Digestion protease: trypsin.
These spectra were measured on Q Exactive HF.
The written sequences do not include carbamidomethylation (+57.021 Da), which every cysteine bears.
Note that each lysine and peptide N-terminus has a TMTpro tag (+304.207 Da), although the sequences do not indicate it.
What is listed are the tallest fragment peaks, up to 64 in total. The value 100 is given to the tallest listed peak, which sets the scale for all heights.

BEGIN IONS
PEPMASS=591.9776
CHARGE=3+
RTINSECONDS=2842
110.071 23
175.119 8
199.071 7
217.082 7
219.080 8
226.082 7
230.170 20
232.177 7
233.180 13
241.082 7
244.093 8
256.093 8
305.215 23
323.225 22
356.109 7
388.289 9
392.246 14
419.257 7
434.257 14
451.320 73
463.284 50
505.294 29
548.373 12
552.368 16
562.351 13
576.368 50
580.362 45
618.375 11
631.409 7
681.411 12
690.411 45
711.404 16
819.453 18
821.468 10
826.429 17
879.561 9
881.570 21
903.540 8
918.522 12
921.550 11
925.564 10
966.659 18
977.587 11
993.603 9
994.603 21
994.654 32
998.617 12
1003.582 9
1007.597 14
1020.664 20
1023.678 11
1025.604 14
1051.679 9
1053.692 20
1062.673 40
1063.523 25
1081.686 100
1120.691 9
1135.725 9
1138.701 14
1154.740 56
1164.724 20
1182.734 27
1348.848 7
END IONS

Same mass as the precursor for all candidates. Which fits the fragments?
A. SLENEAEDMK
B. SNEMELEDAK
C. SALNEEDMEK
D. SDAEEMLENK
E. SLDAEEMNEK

Answer: C

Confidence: firm
Explained peaks: 305.215 whole tag | 392.246 b1 | 451.320 y1 | 463.284 b2 | 548.373 a3 | 562.351 y2-H2O | 576.368 b3 | 580.362 y2 | 690.411 b4 | 711.404 y3 | 819.453 b5 | 826.429 y4 | 1063.523 b7